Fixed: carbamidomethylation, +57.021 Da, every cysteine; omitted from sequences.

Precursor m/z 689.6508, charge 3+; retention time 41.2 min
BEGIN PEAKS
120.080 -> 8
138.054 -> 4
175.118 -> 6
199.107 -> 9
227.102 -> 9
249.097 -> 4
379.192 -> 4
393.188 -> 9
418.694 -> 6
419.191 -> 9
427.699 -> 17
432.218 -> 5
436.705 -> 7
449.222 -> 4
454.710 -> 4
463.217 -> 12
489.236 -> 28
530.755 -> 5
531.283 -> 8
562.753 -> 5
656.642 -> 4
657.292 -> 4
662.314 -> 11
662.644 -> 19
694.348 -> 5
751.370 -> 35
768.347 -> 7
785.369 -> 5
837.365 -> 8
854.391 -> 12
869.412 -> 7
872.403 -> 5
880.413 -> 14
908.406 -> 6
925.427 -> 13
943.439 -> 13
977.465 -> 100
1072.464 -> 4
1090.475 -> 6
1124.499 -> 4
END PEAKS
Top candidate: not identified

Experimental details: Sample organism: Homo sapiens. Immunoprecipitated proteins from gel bands, reduced, alkylated, in-gel trypsin digestion; nanoLC C18 73-min gradient; Orbitrap Exploris 480 with FAIMS (CV -45/-65), data-dependent acquisition. Sample conditions: extract: immunoprecipitate, in-gel tryptic digest. The peptides come from proteins digested with trypsin. Fragmentation: HCD; instrument: Orbitrap Exploris 480.